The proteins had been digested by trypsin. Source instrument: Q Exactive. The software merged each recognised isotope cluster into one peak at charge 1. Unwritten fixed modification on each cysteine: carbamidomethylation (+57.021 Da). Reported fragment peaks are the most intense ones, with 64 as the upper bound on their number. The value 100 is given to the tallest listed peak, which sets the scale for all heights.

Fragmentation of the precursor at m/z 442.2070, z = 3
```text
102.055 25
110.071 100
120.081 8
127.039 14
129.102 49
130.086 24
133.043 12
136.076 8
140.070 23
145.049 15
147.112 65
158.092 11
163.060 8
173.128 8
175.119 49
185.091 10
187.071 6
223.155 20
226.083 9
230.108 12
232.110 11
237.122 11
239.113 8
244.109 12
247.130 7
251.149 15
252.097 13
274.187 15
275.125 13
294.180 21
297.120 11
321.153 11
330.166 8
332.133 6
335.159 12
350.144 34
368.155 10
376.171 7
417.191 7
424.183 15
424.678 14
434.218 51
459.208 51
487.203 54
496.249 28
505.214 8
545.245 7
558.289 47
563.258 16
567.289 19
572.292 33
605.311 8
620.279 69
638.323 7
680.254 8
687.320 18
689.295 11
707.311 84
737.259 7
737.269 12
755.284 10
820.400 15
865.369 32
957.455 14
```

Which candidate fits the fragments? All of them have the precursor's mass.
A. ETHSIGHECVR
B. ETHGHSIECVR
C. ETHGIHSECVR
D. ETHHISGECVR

Option D.

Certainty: high, 99%
Assigned peaks: 110.071 -> imm H | 707.311 -> y6 | 620.279 -> y5 | 487.203 -> b4-H2O | 434.218 -> y3 | 175.119 -> y1 | 350.144 -> b3-H2O | 102.055 -> a1 | 223.155 -> internal HI-CO | 687.320 -> b6-H2O | 563.258 -> y4 | 274.187 -> y2 | 820.400 -> y7 | 251.149 -> internal HI | 957.455 -> y8 | 275.125 -> internal HH | 244.109 -> b4-H2O^2 | 133.043 -> imm C(cam) | 689.295 -> y6-H2O | 158.092 -> y1-NH3 | 368.155 -> b3 | 505.214 -> b4 | 239.113 -> internal TH | 417.191 -> y3-NH3 | 545.245 -> y4-H2O | 376.171 -> internal THH | 247.130 -> internal HH-CO | 187.071 -> internal GE